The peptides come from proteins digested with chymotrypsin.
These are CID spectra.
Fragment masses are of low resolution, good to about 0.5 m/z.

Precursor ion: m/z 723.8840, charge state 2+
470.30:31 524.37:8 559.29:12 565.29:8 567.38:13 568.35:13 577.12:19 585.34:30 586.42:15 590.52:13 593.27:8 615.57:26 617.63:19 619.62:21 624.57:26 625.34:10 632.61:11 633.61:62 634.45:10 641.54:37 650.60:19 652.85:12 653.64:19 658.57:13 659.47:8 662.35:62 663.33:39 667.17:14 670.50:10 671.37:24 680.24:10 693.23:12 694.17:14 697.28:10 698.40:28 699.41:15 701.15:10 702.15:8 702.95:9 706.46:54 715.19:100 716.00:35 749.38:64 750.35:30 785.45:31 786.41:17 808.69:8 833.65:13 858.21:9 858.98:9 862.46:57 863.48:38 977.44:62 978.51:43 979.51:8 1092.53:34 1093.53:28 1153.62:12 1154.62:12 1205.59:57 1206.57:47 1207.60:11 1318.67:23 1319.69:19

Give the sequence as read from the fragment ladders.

Taking the precursor at m/z 723.8840 with its charge of 2+, we get a neutral mass of 1445.753 Da.

The y ions, taken from the C-terminus, build up from water plus a proton (19.018):
y(n) 565.29: +546.27 = residues left unassigned
y(n) 662.35: +97.06 = P
y(n) 749.38: +87.03 = S
y(n) 862.46: +113.08 = L/I
y(n) 977.44: +114.98 = D
y(n) 1092.53: +115.09 = D
y(n) 1205.59: +113.06 = L/I
y(n) 1318.67: +113.08 = L/I
Subtracting the last y ion from MH+: 128.09 = K/Q

The b-ion series, read from the N-terminus, with a start of 1.007 (one proton):
b(n) 470.30: +469.29 = residues left unassigned
b(n) 585.34: +115.04 = D
b(n) 698.40: +113.06 = L/I
b(n) 785.45: +87.05 = S
b(n) 1153.62: +368.17 = residues left unassigned
From the final b ion to the full peptide (MH+, water subtracted): 275.13 = possibly C(+57.02) + D, or F + K/Q, or K/Q + M(+15.99) (order not shown)

From b 1153.62, y 565.29 and the neutral mass: 271.14 = possibly D + R (order not shown)

These steps get as far as (K/Q)LLDDLSP[gap 271.14][gap 275.13], leaving the gaps open. I and L are not distinguished.

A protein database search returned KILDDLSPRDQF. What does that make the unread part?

271.14 = RD (calculated 271.128)
275.13 = QF (calculated 275.127)
Whole peptide: calculated 1445.751 Da, measured 1445.753.

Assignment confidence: almost certain, 99%
Peaks accounted for: 565.29 y4 | 662.35 y5 +P | 749.38 y6 +S | 862.46 y7 +L | 977.44 y8 +D | 1092.53 y9 +D | 1205.59 y10 +L | 1318.67 y11 +I | 470.30 b4 | 585.34 b5 +D | 698.40 b6 +L | 785.45 b7 +S | 1153.62 b10 +PRD | 641.54 b11^2 +Q | 567.38 b5-H2O | 568.35 b5-NH3 | 715.19 precursor-H2O^2 | 586.42 b5 isotope | 699.41 b6 isotope | 750.35 y6 isotope | 786.41 b7 isotope | 863.48 y7 isotope | 978.51 y8 isotope | 1093.53 y9 isotope | 1206.57 y10 isotope | 1319.69 y11 isotope